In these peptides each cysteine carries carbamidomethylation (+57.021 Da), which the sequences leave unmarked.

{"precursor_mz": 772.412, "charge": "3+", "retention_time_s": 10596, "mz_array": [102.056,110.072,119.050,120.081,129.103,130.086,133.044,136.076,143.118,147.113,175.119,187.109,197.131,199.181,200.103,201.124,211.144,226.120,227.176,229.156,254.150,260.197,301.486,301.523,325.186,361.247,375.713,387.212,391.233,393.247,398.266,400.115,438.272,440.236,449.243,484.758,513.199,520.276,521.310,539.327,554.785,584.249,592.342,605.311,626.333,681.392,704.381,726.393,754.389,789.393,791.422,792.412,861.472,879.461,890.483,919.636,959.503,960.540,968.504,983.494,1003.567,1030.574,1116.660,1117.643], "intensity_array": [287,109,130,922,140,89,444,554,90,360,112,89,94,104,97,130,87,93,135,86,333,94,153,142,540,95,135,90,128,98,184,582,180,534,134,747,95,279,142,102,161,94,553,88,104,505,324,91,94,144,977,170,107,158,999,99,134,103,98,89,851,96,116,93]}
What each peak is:
890.483 y8
791.422 y7
1003.567 y9
592.342 b6-H2O
325.186 b3
681.392 b7
133.044 immonium C(cam)
147.113 y1
254.150 b2
704.381 y6
102.056 immonium E
438.272 b4
879.461 b9-H2O
521.310 b5-H2O
129.103 y1-H2O
227.176 int LI
1116.660 y10
199.181 int LI-CO
539.327 b5
968.504 b10
361.247 y3
260.197 y2
387.212 y7-H2O^2
130.086 y1-NH3
187.109 int VS
605.311 y5
Likeliest peptide: [Delta:H(2)C(2)]-INALTAASEAACLIVSVDETIK (85%)
Share of listed intensity explained: 52%
Observed mass: 2314.214 Da

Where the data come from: Sample conditions: organism: Gallus gallus; fraction: high-pH fraction 7. enzyme=trypsin. Spectra from Q Exactive, fragmentation method HCD.